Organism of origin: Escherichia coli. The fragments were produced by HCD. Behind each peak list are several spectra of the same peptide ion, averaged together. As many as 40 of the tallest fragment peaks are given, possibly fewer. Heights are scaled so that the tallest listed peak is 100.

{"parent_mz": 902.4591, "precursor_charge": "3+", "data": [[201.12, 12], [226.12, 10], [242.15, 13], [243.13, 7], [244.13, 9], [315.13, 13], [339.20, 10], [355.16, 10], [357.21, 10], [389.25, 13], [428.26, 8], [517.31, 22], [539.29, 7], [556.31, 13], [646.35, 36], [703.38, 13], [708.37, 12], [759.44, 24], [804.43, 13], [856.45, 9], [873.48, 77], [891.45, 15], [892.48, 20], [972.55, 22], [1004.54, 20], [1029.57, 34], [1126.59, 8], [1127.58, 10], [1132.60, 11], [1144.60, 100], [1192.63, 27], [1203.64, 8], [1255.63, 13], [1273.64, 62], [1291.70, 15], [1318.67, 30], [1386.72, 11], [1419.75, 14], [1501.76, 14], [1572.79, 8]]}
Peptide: DKLAQFTSLQ(+0.98)ADLEN(+0.98)GVNLEQTIR (confident)
Formula: C116H189N31O43 | Monoisotopic mass: 2704.3556 Da | Organism: Escherichia coli | Stretches of unproven order: D1-K2, A4-Q5, T22-R24
Annotated peaks:
201.12,internal SL
226.12,b2-H2O
243.13,internal LQ(+0.98)
244.13,b2
339.20,b3-H2O
357.21,b3
389.25,y3
517.31,y4
539.29,b5-NH3
556.31,b5
646.35,y5
703.38,b6
759.44,y6
804.43,b7
856.45,y7-NH3
873.48,y7
891.45,b8
972.55,y8
1004.54,b9
1029.57,y9
1126.59,y10-H2O
1127.58,y10-NH3
1144.60,y10
1255.63,y11-H2O
1273.64,y11
1386.72,y12
1501.76,y13
1572.79,y14